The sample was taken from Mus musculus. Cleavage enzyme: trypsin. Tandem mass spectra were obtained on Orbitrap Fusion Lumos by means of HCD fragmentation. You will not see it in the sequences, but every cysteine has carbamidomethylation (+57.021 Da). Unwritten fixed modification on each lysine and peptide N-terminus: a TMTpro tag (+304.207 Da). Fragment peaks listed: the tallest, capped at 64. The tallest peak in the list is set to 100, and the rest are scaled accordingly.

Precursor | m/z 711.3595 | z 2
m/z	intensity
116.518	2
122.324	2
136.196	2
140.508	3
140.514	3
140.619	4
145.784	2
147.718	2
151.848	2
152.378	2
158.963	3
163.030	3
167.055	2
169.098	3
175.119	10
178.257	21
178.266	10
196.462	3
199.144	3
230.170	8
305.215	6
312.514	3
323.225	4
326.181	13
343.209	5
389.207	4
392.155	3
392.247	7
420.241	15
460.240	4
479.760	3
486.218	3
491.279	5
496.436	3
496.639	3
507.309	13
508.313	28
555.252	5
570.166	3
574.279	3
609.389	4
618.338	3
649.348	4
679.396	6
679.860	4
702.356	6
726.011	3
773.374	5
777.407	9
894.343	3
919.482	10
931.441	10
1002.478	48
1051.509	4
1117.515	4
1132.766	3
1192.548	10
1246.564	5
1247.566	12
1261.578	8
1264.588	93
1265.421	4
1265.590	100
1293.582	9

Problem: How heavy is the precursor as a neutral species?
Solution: Applying (m/z − 1.00728) × 2 yields 1420.704 Da.

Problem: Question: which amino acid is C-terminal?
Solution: Arginine, symbol R.

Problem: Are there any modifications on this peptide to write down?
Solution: No, there is none to report.

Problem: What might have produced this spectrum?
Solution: DASAQAACPAR
Probability: 99%

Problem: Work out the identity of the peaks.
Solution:
ion	m/z
y10	1002.478
b1	420.241
y3-NH3	326.181
y1	175.119
y9	931.441
b7	919.482
b5	777.407
a1	392.247
p-H2O^2+	702.356
tag ion	305.215
b2	491.279
y7	773.374
y3	343.209
b4	649.348
y5	574.279
y4-NH3	486.218

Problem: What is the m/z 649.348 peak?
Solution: The ion b4 gives the peak at m/z 649.348; it corresponds to the first 4 residues (DASA), charge 1+.

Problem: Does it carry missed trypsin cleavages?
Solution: No.